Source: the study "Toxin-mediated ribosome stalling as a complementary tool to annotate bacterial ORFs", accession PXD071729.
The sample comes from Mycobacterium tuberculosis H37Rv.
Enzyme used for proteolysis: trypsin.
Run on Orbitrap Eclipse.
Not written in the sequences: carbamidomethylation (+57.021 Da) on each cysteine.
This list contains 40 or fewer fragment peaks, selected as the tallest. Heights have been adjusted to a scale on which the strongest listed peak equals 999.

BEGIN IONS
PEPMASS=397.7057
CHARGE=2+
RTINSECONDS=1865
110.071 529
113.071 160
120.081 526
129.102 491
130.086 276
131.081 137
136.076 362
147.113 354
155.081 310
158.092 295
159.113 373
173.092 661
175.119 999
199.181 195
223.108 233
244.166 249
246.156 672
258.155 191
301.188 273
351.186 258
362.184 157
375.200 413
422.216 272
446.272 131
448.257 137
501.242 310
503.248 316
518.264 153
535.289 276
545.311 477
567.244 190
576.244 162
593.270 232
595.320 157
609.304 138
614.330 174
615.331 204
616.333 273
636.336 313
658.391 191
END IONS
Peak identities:
147.113,y1 +K
244.166,y2 +P
301.188,y3 +G
448.257,y4 +F
535.289,y5 +S
636.336,y6 +T
129.102,y1-H2O
130.086,y1-NH3
518.264,y5-NH3
131.081,a2
120.081,Imm-F
Leading candidate: GTTSFGPK, very high, 99%
Chemical formula: C35H55N9O12
Calculated monoisotopic mass: 793.3970 Da
Cleavages seen: 6 of 7
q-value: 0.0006
Protein: DUF190 domain-containing protein (Rv3071, P95087)
Measured neutral mass: 793.397 Da
Order taken from the database: G1-T2